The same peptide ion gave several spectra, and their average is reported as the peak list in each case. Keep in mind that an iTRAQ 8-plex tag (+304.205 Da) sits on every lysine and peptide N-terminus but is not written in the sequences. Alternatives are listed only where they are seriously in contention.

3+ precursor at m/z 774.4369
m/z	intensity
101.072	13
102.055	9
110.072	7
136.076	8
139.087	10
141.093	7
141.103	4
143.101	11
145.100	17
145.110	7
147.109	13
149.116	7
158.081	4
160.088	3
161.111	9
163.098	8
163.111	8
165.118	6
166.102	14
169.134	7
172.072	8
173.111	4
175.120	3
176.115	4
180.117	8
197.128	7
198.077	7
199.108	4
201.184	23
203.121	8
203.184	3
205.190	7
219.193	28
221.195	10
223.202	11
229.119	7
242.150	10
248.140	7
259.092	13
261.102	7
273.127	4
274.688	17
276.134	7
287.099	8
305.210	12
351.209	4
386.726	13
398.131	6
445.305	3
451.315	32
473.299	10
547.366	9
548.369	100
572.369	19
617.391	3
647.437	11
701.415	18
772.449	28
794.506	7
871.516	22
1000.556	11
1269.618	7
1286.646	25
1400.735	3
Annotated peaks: 451.32: y1; 548.37: y2; 274.69: y2²⁺; 647.44: y3; 794.51: y4; 473.30: b2; 572.37: b3; 701.42: b4; 772.45: b5; 871.52: b6; 1000.56: b7; 1286.65: b10; 1269.62: b10-NH3; 445.31: a2; 169.13: int(VP-CO); 172.07: int(NG); 197.13: int(VP); 229.12: int(VE); 242.15: int(IQ); 248.14: int(QF-CO); 276.13: int(QF); 287.10: int(NGD); 101.07: Imm-Q; 102.06: Imm-E; 305.21: tag ion
Likeliest peptide: PAVEAVENGDIQFVPK
Conf.: 99%
Next best: none
Elemental formula: C91[13C]14H169N25[15N]2O31 | Backbone bonds with an ion: 11 of 15 | Organism: Escherichia coli | Order not shown by the fragments: P1-A2, N8-D10, I11-Q12

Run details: Sample origin: Escherichia coli. Ions fragmented via HCD.